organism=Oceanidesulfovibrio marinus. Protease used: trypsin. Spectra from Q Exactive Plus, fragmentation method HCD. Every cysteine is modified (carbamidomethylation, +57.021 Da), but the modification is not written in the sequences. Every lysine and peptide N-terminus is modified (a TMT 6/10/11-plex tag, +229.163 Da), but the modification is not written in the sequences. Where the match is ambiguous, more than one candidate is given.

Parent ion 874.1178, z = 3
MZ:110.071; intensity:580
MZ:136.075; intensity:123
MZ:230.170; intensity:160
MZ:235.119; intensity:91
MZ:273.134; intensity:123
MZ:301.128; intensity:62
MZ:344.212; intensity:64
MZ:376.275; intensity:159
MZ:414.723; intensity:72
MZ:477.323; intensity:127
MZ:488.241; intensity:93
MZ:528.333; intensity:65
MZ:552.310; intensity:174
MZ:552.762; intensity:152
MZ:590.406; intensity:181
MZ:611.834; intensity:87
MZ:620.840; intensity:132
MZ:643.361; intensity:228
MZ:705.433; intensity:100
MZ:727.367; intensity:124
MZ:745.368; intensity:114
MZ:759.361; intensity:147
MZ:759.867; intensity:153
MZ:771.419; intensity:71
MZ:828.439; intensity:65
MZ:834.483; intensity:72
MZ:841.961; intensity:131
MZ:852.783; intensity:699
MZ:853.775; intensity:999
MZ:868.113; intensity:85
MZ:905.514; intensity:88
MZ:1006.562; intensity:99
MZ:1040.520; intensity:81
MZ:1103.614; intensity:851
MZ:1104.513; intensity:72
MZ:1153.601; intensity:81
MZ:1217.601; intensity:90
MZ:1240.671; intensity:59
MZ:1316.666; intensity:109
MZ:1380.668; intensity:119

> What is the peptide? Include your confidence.
1. NLADQGM(+15.99)EIYHPTAEDLTK, probability 0.99

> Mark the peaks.
110.07 imm(H); 136.08 imm(Y); 230.17 whole tag; 235.12 int HP; 273.13 int YH-CO; 301.13 int YH; 344.21 b1; 376.28 y1; 477.32 y2; 528.33 b3; 552.31 y8(2+); 590.41 y3; 611.83 y9-H2O(2+); 620.84 y9(2+); 643.36 b4; 705.43 y4; 759.36 b11(2+); 759.87 b11(2+) iso1; 771.42 b5; 828.44 b6; 834.48 y5; 852.78 parent-CH4SO(3+); 868.11 parent-H2O(3+); 905.51 y6; 1006.56 y7; 1040.52 b8-CH4SO; 1103.61 y8; 1104.51 b8; 1153.60 b9-CH4SO; 1217.60 b9; 1240.67 y9; 1316.67 b10-CH4SO; 1380.67 b10

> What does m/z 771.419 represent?
m/z 771.419 is b5: the first 5 residues (NLADQ), charge 1+.

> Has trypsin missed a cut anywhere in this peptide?
The peptide contains none.

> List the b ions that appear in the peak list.
b1, b3, b4, b5, b6, b8, b9, b10 and b11.